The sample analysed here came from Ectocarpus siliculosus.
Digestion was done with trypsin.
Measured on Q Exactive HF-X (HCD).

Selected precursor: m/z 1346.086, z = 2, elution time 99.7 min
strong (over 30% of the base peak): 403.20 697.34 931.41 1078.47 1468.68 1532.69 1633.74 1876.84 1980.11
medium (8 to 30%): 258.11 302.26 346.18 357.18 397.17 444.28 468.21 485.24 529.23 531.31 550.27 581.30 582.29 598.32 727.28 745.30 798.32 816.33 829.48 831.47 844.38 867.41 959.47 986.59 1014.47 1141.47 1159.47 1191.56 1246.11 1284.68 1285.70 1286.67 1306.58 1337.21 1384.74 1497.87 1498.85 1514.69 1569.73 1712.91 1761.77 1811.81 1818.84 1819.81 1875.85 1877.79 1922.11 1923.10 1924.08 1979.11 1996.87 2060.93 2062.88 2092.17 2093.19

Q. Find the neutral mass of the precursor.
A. 2690.157 Da, where the mass equals 2 times (m/z − 1.00728).

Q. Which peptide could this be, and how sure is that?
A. EGVESEGGAGGQTPEDIFSM[Oxidation]FFGGGGR, probability 0.99

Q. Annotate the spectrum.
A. 346.18 is y4, 397.17 is b4-H2O, 403.20 is y5, 550.27 is y6, 697.34 is y7, 727.28 is b8-H2O, 745.30 is b8, 798.32 is b9-H2O, 816.33 is b9, 844.38 is y8, 867.41 is y9-CH4SO, 931.41 is y9, 1014.47 is y10-CH4SO, 1078.47 is y10, 1141.47 is b13-H2O, 1159.47 is b13, 1191.56 is y11, 1306.58 is y12, 1468.68 is y14-CH4SO, 1514.69 is y14-H2O, 1532.69 is y14, 1569.73 is y15-CH4SO, 1633.74 is y15, 1761.77 is y16, 1818.84 is y17, 1875.85 is y18, 2060.93 is y21
Probable co-eluting peptide: QVEQILGPIDVLVNNAGVAVQSPSLK/2 at m/z 1344.75, with 357.18 is b3, 444.28 is y4, 485.24 is b4, 531.31 is y5, 598.32 is b5, 829.48 is y8, 1284.68 is y13